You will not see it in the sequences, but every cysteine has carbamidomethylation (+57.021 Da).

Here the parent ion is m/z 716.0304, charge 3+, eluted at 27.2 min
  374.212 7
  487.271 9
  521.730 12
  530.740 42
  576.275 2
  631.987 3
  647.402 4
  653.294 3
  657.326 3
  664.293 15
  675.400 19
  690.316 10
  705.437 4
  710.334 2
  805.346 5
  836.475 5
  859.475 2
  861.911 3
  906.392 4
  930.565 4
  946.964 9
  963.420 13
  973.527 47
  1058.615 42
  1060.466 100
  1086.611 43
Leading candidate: VDLSECENLIEIPDLSKAT
Assignment confidence: 45%
Other contenders: none in contention
Peak annotations: 487.271 y9 2+; 973.527 y9; 1060.466 b9; 1086.611 y10

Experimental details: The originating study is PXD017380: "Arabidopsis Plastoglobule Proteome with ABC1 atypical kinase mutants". Organism: Arabidopsis thaliana. Conditions of this sample: strain: Col-0; time: 2.5 weeks growth; medium: soil, 16 hour photoperiod. Cleavage enzyme: trypsin. These spectra were measured on Q Exactive.